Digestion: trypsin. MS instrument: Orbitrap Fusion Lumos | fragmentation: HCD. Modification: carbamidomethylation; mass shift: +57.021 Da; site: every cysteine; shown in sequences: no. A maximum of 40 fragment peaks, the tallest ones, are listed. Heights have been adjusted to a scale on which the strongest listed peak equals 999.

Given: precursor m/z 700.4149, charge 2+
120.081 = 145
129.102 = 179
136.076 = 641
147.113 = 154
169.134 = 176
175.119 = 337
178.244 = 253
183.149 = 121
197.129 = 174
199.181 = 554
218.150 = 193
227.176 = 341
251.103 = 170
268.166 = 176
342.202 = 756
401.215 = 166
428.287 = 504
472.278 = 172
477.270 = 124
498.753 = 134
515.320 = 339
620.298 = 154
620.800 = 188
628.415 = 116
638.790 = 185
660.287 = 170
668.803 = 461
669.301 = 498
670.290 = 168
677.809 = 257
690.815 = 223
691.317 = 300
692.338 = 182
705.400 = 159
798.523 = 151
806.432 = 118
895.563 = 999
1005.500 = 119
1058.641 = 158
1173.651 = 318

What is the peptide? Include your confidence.
ILDYPVAISPLAK
Conf.: very strong
Next best: none close

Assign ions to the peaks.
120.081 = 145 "?"
129.102 = 179 "y1-H2O+"
136.076 = 641 "immonium Y"
147.113 = 154 "y1+"
169.134 = 176 "internal-PV-CO"
175.119 = 337 "?"
178.244 = 253 "?"
183.149 = 121 "?"
197.129 = 174 "internal-PV"
199.181 = 554 "a2+"
218.150 = 193 "y2+"
227.176 = 341 "b2+"
251.103 = 170 "?"
268.166 = 176 "internal-PVA"
342.202 = 756 "b3+"
401.215 = 166 "?"
428.287 = 504 "y4+"
472.278 = 172 "?"
477.270 = 124 "?"
498.753 = 134 "?"
515.320 = 339 "y5+"
620.298 = 154 "?"
620.800 = 188 "?"
628.415 = 116 "?"
638.790 = 185 "?"
660.287 = 170 "?"
668.803 = 461 "?"
669.301 = 498 "?"
670.290 = 168 "?"
677.809 = 257 "?"
690.815 = 223 "?"
691.317 = 300 "?"
692.338 = 182 "?"
705.400 = 159 "?"
798.523 = 151 "?"
806.432 = 118 "?"
895.563 = 999 "y9+"
1005.500 = 119 "?"
1058.641 = 158 "?"
1173.651 = 318 "y11+"